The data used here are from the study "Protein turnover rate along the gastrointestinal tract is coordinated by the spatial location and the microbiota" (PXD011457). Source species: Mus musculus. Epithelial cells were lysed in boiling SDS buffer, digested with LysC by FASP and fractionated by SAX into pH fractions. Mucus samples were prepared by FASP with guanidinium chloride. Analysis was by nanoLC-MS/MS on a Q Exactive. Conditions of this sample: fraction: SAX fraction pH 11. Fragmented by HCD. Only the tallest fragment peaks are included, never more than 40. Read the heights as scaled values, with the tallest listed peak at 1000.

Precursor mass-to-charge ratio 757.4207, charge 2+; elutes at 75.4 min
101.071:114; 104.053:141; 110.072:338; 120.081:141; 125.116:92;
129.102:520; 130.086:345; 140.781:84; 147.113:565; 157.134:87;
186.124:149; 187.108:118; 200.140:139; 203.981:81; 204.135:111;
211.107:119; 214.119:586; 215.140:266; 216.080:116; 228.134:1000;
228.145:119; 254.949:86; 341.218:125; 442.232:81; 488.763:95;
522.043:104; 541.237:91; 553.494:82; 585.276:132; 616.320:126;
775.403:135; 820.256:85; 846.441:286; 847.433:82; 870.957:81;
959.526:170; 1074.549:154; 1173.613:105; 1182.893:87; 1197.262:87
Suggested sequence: LNLVDLAGSERQAK
Reliability: 99%
PTMs: none | Elemental formula: C64H112N20O22 | Share of listed intensity explained: 52% | Backbone bonds with an ion: 7 of 13 | Protein match: Kinesin-like protein KIF3B (Kif3b, Q61771) | Location: 241-254 | Observed mass: 1512.827 Da | Residues the ladder does not order: L1-N2, G8-A13
Peak identities:
b2 228.134
y1 147.113
y1-H2O 129.102
y1-NH3 130.086
y8 846.441
y9 959.526
y10 1074.549
a2 200.140
y7 775.403
b3 341.218
b2-NH3 211.107
imm(Q) 101.071
y11 1173.613
int(NLVD) 442.232